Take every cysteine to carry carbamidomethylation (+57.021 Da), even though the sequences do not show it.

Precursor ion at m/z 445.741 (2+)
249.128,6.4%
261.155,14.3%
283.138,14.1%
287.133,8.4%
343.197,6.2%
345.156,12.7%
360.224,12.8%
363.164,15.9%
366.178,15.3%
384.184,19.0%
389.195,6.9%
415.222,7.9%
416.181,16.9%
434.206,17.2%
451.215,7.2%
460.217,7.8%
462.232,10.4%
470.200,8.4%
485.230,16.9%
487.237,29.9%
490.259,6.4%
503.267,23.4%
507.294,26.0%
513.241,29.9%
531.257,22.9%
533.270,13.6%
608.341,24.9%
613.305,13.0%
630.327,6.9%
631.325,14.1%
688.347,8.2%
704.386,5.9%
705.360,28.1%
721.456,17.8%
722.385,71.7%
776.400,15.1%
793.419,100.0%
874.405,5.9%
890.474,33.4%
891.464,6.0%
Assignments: y2+ (261.155), y3+ (360.224), y4+ (507.294), y5+ (608.341), y6+ (722.385), y7+ (793.419), b3+ (283.138), b4+ (384.184), b5+ (531.257), b6+ (630.327), y3-NH3+ (343.197), y4-NH3+ (490.259), y6-NH3+ (705.360), y7-NH3+ (776.400), b4-H2O+ (366.178), b5-H2O+ (513.241), b6-NH3+ (613.305), prec+ (890.474), internal ANT (287.133), internal NTF-H2O (345.156), internal NTF (363.164), internal ANTF (434.206), internal NTFV (462.232)
Proposed peptide: PANTFVNK
Estimated confidence: secure, 99%
Modifications: none
Cleavages seen: 6 of 7
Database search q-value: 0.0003
Protein match: RagB/SusD domain protein (Fjoh_0404, A5FMX2)
Observed mass: 889.467 Da
Peptide ends: one end was not made by the enzyme

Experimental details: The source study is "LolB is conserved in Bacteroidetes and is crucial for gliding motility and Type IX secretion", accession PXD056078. The sample was prepared from Flavobacterium johnsoniae. For digestion, trypsin was used. Note that the instrument was timsTOF Pro.